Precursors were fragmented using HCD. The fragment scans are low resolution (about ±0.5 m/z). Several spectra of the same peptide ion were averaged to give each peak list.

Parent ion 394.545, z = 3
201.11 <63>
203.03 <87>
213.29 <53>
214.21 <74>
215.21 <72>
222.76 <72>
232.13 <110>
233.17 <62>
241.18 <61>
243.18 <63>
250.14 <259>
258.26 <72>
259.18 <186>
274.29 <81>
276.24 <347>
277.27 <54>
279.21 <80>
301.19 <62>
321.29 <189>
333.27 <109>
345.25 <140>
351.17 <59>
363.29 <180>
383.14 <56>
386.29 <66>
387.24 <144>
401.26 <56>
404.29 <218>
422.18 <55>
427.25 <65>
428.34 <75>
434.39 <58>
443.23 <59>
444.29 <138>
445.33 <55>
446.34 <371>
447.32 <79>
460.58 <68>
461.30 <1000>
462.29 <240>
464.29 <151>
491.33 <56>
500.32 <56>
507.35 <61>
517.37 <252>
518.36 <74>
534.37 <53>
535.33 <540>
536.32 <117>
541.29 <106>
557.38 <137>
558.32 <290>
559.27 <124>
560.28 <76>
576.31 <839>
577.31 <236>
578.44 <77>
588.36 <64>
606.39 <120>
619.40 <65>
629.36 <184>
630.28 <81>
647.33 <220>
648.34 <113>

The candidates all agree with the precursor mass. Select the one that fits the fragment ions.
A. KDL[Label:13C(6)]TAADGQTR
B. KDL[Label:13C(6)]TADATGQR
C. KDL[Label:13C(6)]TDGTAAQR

A; KDL[Label:13C(6)]TAADGQTR. Tally of matched b and y ions: 10 for A, 5 for B and 5 for C.

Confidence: almost certain, 99%
Peak labels:
259.18	y2-NH3 or b5-H2O^2
276.24	y2
345.25	b3-H2O
363.29	b3
386.29	y3-H2O
387.24	y3-NH3
404.29	y3
443.23	y4-H2O
444.29	y4-NH3
445.33	y4-NH3 M+1
446.34	b4-H2O
461.30	y4
462.29	y4 M+1
464.29	b4
517.37	b5-H2O
535.33	b5
536.32	b5 M+1
576.31	y5
577.31	y5 M+1
588.36	b6-H2O
606.39	b6
647.33	y6
648.34	y6 M+1